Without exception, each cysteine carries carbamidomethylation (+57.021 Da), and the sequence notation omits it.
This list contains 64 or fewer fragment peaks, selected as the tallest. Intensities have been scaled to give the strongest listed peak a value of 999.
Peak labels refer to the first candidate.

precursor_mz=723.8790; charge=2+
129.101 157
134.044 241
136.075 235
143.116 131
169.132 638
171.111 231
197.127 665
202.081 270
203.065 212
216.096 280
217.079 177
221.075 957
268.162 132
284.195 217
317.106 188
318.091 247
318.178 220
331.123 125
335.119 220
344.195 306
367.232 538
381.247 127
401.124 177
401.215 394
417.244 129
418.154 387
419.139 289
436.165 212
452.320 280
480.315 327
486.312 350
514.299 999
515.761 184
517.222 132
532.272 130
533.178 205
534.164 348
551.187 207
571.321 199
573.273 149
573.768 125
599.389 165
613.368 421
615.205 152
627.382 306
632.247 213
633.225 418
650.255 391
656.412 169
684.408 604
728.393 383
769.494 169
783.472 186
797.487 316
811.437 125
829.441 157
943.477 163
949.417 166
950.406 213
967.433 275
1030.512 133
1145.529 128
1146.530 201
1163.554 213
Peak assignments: 134.044 y1; 143.116 a2; 169.132 int PV-CO; 171.111 b2; 197.127 int PV; 202.081 int NS; 203.065 y2-H2O; 216.096 int TN; 217.079 int DT; 221.075 y2; 268.162 int GIP; 284.195 b3; 317.106 y3-H2O; 318.091 y3-NH3; 318.178 int FGI; 331.123 int DTN; 335.119 y3; 344.195 int PVF; 367.232 int GIPV; 381.247 b4; 401.215 int PVFG; 417.244 int VFGI; 418.154 y4-H2O; 419.139 y4-NH3; 436.165 y4; 452.320 a5; 480.315 b5; 514.299 int PVFGI; 533.178 y5-H2O; 534.164 y5-NH3; 551.187 y5; 599.389 a6; 613.368 int PVFGIV; 627.382 b6; 632.247 y6-H2O; 650.255 y6; 656.412 a7; 684.408 b7; 769.494 a8; 797.487 b8; 949.417 y9-H2O; 950.406 y9-NH3; 967.433 y9; 1145.529 y11-H2O; 1146.530 y11-NH3; 1163.554 y11
Peptide call: LGIPVFGIVDTNSD, firm
Modifications: none; Calculated mass: 1445.7402 Da; Explained intensity: 80%; Bond coverage: 12 of 13; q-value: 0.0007; Precursor neutral mass: 1445.743 Da; Peptide ends: one end was not made by the enzyme; Residues the ladder does not order: L1-G2

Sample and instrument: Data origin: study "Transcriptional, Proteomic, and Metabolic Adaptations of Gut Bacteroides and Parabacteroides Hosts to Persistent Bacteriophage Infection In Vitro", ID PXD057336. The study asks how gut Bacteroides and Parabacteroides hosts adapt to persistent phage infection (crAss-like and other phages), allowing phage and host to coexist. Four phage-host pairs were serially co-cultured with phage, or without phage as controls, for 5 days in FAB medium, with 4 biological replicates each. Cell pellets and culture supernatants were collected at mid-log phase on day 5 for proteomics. Enzyme: trypsin. Fragmentation by HCD; spectra measured on Orbitrap Exploris 480.